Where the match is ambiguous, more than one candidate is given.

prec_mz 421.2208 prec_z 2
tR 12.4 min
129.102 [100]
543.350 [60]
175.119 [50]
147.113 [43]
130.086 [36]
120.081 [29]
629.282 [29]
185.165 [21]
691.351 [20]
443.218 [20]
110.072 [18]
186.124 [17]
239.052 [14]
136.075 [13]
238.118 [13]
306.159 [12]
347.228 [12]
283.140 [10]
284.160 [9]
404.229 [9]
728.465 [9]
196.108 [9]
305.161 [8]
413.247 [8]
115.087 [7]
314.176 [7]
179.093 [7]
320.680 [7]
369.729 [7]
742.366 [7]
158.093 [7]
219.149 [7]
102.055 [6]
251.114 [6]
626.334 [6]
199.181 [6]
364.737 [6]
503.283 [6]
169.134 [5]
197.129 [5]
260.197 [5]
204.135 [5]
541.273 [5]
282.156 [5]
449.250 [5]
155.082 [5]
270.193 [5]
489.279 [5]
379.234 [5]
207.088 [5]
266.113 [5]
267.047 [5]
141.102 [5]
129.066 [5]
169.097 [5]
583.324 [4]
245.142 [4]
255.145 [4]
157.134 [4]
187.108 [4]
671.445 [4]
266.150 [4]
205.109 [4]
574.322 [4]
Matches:
#1 VIADHMR - 0.98
Calculated monoisotopic mass: 840.4276 Da
Precursor mass error: -0.7 ppm
Matched intensity: 21%
Backbone bonds with an ion: 5 of 6
Order not shown by the fragments: A3-D4
Annotated peaks:
110.072  imm(H)
158.093  y1-NH3
175.119  y1
185.165  a2
306.159  y2
443.218  y3
629.282  y5
742.366  y6

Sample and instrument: Conditions of this sample: organism: Arabidopsis thaliana; strain: Col-0; material: purified chloroplasts from rosette leaves; time: about 9 weeks after sowing; medium: potting mix, short day (10 h light); extract: PreOmics iST lysis, S-trap tryptic digest. Proteolytic enzyme: trypsin. Instrument used: Q Exactive HF. Fragmentation used: HCD.